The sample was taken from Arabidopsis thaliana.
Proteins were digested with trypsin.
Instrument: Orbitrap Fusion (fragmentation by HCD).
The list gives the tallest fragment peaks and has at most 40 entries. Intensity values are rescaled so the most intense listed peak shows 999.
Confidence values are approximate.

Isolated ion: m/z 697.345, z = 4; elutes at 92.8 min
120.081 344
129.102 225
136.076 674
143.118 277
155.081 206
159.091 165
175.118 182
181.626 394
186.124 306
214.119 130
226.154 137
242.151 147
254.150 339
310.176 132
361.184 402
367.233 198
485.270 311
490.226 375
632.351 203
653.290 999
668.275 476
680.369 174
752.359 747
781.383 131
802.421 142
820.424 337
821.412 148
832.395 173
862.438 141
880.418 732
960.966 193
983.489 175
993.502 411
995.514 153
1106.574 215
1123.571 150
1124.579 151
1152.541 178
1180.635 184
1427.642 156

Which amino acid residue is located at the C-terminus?
Arginine [R].

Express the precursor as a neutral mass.
Subtract 1.00728 from the m/z and multiply the result by 4: 2785.351 Da.

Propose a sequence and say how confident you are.
KEQVFSTYSDNQPGVLIQVYEGER
Probability correct: 99%

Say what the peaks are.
[(120.081, "imm. F"), (136.076, "imm. Y"), (155.081, "internal PG"), (175.118, "y1"), (242.151, "internal IQ"), (254.150, "internal PGV"), (361.184, "y3"), (367.233, "internal PGVL"), (485.270, "b4"), (490.226, "y4"), (632.351, "b5"), (653.290, "y5"), (680.369, "y12(2+)"), (752.359, "y6"), (802.421, "b7-H2O"), (820.424, "b7"), (832.395, "b15-NH3(2+)"), (880.418, "y7"), (983.489, "b8"), (993.502, "y8"), (1106.574, "y9"), (1427.642, "b12")]